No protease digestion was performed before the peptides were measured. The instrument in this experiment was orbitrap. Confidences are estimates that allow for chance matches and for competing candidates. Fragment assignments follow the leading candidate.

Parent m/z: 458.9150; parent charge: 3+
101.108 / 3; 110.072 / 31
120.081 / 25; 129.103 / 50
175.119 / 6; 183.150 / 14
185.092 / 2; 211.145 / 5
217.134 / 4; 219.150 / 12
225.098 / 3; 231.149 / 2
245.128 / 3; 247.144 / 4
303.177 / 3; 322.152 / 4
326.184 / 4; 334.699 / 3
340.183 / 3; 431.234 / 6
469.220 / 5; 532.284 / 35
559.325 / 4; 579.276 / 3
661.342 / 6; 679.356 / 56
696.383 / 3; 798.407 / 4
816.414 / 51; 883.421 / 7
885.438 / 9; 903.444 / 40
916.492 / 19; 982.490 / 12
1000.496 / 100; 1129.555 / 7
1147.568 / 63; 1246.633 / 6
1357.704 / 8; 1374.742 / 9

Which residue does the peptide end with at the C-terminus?
That is arginine (R).

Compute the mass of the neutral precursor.
First m/z − 1.00728, then × 3: 1373.723 Da.

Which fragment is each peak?
1000.496 is y8, 1147.568 is y9, 679.356 is y5, 816.414 is y6, 903.444 is y7, 532.284 is y4, 110.072 is imm. H, 120.081 is imm. F, 982.490 is y8-H2O, 219.150 is internal VF-CO, 885.438 is y7-H2O, 1129.555 is y9-H2O, 1246.633 is y10, 431.234 is y3, 661.342 is y5-H2O, 175.119 is y1, 211.145 is b2-NH3, 469.220 is internal FPSH, 217.134 is internal FP-CO, 798.407 is y6-H2O, 247.144 is internal VF, 322.152 is internal PSH, 559.325 is b5, 225.098 is internal SH, 696.383 is b6, 303.177 is y2, 340.183 is y5 2+, 101.108 is a1, 245.128 is internal FP, 185.092 is internal PS

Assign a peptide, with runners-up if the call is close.
KVFPSHFTQQR
Assignment confidence: 0.99

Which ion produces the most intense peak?
m/z 1000.496 is assigned as y8, that is, the last 8 residues (PSHFTQQR), charge 1+.